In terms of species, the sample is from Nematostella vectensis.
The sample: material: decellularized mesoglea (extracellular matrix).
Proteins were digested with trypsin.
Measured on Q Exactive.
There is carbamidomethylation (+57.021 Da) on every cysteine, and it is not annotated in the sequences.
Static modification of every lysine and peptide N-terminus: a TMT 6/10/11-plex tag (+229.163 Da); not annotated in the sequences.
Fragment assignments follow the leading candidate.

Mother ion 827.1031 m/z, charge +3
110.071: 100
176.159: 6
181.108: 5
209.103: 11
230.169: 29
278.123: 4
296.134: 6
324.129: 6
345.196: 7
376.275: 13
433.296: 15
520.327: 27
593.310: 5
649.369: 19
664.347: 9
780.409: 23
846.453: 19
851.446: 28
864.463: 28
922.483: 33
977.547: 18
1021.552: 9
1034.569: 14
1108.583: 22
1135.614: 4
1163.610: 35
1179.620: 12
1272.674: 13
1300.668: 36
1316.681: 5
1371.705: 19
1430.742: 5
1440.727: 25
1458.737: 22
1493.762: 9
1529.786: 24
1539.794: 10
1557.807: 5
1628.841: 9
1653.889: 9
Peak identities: y1+ at 376.275; y2+ at 433.296; y3+ at 520.327; y4+ at 649.369; y5+ at 780.409; y6+ at 851.446; y7+ at 922.483; y8+ at 1021.552; y9+ at 1108.583; y10+ at 1179.620; y11+ at 1316.681; b1+ at 345.196; b3+ at 593.310; b4+ at 664.347; b6+ at 864.463; b7+ at 977.547; b8+ at 1034.569; b9+ at 1163.610; b10+ at 1300.668; b11+ at 1371.705; b12+ at 1458.737; b13+ at 1557.807; b14+ at 1628.841; b6-H2O+ at 846.453; b12-H2O+ at 1440.727; b13-H2O+ at 1539.794; a9+ at 1135.614; a10+ at 1272.674; a12+ at 1430.742; int(HA-CO) at 181.108; int(HA) at 209.103; int(HAS-H2O) at 278.123; int(HAS) at 296.134; int(GEH) at 324.129; H immonium at 110.071; intact tag at 230.169
Top candidate: DFTATVLGEHASVAAMESGK
Assignment confidence: 0.99
Mods: only the fixed ones
Elemental formula: C102[13C]8H177N25[15N]2O35S
Calculated monoisotopic mass: 2478.2830 Da
Bonds covered: 17 of 19
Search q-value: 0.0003
Protein's organism: Nematostella vectensis